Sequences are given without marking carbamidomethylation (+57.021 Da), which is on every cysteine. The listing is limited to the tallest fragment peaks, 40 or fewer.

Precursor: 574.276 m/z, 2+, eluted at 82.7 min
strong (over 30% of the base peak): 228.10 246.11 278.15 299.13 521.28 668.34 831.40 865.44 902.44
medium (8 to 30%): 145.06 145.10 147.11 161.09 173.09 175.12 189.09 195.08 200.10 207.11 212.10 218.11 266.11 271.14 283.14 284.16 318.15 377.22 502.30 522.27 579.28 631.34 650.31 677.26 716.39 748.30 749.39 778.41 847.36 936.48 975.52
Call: SGTAYFGSVMK
Assignment confidence: near certain, 99%
Mods: none
Explained intensity: 54%
Cleavages seen: 8 of 10
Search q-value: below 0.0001
Protein match: Uncharacterized protein (B9G79_06935, A0A1Z3ND89)
Stretches of unproven order: S1-G2, G7-S8
Peak labels: 831.40 [y(7)]; 668.34 [y(6)]; 521.28 [y(5)]; 228.10 [b(3)-H2O]; 299.13 [b(4)-H2O]; 902.44 [y(8)]; 246.11 [b(3)]; 278.15 [y(2)]; 377.22 [y(3)]; 147.11 [y(1)]; 145.10 [internal-TA-CO]; 318.15 [internal-SVM]; 145.06 [b(2)]; 173.09 [internal-TA]; 218.11 [a(3)]

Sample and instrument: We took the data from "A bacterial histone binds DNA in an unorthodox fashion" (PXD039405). Experimental condition: organism: Bdellovibrio bacteriovorus; material: cells; extract: whole cell extract; method: Q Exactive, HCD, 120 min gradient. Protein digestion was performed with trypsin. Ions fragmented via HCD.